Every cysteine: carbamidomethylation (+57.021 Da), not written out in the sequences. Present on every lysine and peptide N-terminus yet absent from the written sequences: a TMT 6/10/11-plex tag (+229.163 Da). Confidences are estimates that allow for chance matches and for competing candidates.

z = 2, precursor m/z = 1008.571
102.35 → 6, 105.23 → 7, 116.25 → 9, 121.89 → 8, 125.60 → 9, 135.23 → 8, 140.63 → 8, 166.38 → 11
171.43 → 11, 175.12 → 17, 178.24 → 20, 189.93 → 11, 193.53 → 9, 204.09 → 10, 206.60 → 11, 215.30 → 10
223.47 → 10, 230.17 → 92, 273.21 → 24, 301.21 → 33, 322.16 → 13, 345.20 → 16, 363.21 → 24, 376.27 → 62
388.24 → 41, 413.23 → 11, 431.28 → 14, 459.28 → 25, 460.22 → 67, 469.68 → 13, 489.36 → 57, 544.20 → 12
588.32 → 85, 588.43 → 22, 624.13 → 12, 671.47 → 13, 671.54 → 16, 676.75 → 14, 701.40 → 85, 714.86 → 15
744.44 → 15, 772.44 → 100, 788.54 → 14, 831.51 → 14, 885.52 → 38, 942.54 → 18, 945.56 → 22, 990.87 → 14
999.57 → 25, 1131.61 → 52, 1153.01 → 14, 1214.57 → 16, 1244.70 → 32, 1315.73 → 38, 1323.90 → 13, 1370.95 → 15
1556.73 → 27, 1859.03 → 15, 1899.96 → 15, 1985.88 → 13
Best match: TQELALEVQGLGDGK
Reliability: tentative, 55%
Other candidates: TQELLAEVQGLGDGK (speculative, 15%)
Two adjacent residues could be the other way round.
Measured neutral mass: 2015.127 Da
Annotated peaks under the best match:
230.17,cleaved tag
376.27,y1
431.28,a2
459.28,b2
588.32,b3
701.40,b4
744.44,a5
772.44,b5
885.52,b6
999.57,precursor-H2O^2
1131.61,y9
1244.70,y10
1315.73,y11

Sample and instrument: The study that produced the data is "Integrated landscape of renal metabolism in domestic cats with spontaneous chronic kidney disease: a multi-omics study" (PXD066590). Organism(s): Felis catus. Sample conditions: material: kidney cortex. Enzyme: trypsin. Spectra from Orbitrap Fusion Lumos.